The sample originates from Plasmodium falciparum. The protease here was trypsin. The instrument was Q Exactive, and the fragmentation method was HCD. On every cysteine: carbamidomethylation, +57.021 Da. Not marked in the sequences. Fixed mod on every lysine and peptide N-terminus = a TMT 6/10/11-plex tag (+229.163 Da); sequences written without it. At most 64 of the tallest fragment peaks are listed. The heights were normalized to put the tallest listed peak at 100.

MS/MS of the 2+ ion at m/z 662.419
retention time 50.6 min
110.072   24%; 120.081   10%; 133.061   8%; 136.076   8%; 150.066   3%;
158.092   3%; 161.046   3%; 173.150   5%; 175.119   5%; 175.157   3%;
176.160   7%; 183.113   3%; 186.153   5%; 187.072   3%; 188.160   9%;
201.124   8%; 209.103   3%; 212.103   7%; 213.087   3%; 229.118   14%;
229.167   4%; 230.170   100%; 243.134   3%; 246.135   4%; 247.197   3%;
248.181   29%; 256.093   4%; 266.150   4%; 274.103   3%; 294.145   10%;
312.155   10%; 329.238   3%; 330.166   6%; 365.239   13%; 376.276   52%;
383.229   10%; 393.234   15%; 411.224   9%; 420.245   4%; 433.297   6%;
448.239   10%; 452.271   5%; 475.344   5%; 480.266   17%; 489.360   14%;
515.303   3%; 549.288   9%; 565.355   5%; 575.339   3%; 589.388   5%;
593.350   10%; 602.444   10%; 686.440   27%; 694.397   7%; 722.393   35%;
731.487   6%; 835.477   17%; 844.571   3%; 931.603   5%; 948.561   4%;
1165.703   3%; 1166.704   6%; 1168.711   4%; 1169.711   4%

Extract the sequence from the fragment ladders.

The uncharged mass of the precursor at m/z 662.419 (2+) is 1322.823 Da.

Starting from water plus a proton (19.018), the y series reads from the C-terminus:
y1 376.276: +357.258 = K(+229.16)
y2 489.360: +113.084 = L/I
y3 602.444: +113.084 = L/I
y4 731.487: +129.043 = E
y5 844.571: +113.084 = L/I
y6 931.603: +87.032 = S
From the final y ion to the full peptide (MH+): 392.23 = Y with the terminal +229.16

The b-ion series, read from the N-terminus, with a start of 1.007 (one proton):
b1 393.234: +392.227 = Y with the terminal +229.16
b2 480.266: +87.032 = S
b3 593.350: +113.084 = L/I
b4 722.393: +129.043 = E
b5 835.477: +113.084 = L/I
b6 948.561: +113.084 = L/I
Between the last b ion and the whole peptide (MH+ - H2O): 357.26 = K(+229.16)

Spectrum assigned to YSLELIK (calc. 1322.822 Da). The ladders do not distinguish L from I.

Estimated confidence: probable, 90%
Other possibilities: YSIEILK [unlikely, 10%]
Fragment annotation (first sequence): y1 +K at 376.276; y2 +I at 489.360; y3 +L at 602.444; y4 +E at 731.487; y5 +L at 844.571; y6 +S at 931.603; b1 +Y at 393.234; b2 +S at 480.266; b3 +L at 593.350; b4 +E at 722.393; b5 +L at 835.477; b6 +I at 948.561; b3-H2O at 575.339; a1 at 365.239; a2 at 452.271; a3 at 565.355; a4 at 694.397; int(SLE-H2O) at 312.155; int(SLE) at 330.166; imm. Y at 136.076; whole tag at 230.170